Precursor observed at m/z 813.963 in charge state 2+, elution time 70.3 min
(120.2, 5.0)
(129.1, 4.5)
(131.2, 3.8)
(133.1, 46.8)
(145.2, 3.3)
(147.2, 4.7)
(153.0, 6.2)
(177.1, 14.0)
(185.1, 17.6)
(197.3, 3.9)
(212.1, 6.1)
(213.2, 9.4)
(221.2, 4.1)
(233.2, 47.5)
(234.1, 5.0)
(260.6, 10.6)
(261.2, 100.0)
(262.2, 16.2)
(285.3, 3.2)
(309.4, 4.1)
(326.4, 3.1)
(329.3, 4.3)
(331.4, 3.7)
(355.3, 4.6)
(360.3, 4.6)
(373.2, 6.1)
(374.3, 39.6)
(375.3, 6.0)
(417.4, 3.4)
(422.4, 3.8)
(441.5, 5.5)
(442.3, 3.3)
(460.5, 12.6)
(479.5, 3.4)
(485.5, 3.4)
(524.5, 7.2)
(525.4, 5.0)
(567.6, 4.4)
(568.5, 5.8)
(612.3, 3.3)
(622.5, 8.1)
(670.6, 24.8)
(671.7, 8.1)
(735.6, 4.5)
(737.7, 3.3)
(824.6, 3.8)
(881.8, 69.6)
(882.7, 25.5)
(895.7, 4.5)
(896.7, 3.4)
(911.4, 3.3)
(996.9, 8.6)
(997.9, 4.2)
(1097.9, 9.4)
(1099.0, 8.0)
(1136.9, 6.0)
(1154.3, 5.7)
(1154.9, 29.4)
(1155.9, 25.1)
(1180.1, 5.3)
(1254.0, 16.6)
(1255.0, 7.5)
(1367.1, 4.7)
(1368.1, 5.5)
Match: LFLVGTDPNPLEALK (0.99)
Theoretical neutral mass: 1625.9029 Da | Matched intensity: 66% | Bonds covered: 11 of 14 | Protein match: Hexosyltransferase (B3GNT3, A0A8D0USZ1) | Organism: Sus scrofa | Stretches of unproven order: L1-F2, P8-N9, P10-L11
Fragment ions: b2 261.2, y8 881.8, a2 233.2, b3 374.3, y11 1154.9, y8+i 882.7, y11+i 1155.9, y6 670.6, y12 1254.0, y4 460.5, y2 260.6, y10 1097.9, y9 996.9, y6+i 671.7, y10+i 1099.0, y12+i 1255.0, y11-H2O 1136.9, b3+i 375.3, b13 1368.1, y8^2 441.5, imm(F) 120.2, y1 147.2, y13 1367.1, y9+i 997.9, y3 331.4

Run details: Biological source: Sus scrofa domesticus. Conditions of this sample: strain: Yorkshire; material: seminal plasma extracellular vesicles; extract: ultracentrifugation-isolated vesicles, urea lysis, FASP trypsin digest. Proteins were cut into peptides with trypsin. The instrument in this experiment was Orbitrap Fusion; ions were fragmented by HCD. Expect fragment mass errors of up to 0.5 m/z.